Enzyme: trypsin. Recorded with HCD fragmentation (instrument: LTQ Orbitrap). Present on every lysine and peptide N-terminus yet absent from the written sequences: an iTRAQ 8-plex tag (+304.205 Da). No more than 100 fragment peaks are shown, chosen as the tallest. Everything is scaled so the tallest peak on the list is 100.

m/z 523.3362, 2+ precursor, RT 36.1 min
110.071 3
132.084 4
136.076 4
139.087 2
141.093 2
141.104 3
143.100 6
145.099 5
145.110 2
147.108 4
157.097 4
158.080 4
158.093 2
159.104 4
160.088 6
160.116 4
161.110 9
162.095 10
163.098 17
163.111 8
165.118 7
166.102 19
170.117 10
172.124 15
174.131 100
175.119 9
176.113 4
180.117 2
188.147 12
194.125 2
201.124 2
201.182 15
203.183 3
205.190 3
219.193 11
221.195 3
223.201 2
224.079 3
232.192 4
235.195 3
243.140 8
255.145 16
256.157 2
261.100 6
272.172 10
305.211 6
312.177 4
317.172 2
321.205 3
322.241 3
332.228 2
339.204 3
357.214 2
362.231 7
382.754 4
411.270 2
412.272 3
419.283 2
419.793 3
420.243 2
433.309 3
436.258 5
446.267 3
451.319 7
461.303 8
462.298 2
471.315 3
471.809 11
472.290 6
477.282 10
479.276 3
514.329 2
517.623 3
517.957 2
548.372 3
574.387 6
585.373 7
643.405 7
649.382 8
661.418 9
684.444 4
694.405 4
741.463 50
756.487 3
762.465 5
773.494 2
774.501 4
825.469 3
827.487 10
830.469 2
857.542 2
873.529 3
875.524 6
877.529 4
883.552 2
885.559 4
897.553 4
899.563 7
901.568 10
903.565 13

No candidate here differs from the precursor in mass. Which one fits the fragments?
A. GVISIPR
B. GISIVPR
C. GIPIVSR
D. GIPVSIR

It is A, GVISIPR. b and y ion matches: 10 for A, 5 for B, 3 for C and 3 for D.

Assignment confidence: 99%
Peaks accounted for:
158.093: y1-NH3
175.119: y1
255.145: y2-NH3
272.172: y2
305.211: whole tag
362.231: b1
433.309: a2
461.303: b2
472.290: y4
514.329: parent-H2O++
574.387: b3
585.373: y5
643.405: b4-H2O
661.418: b4
684.444: y6
756.487: b5-H2O
774.501: b5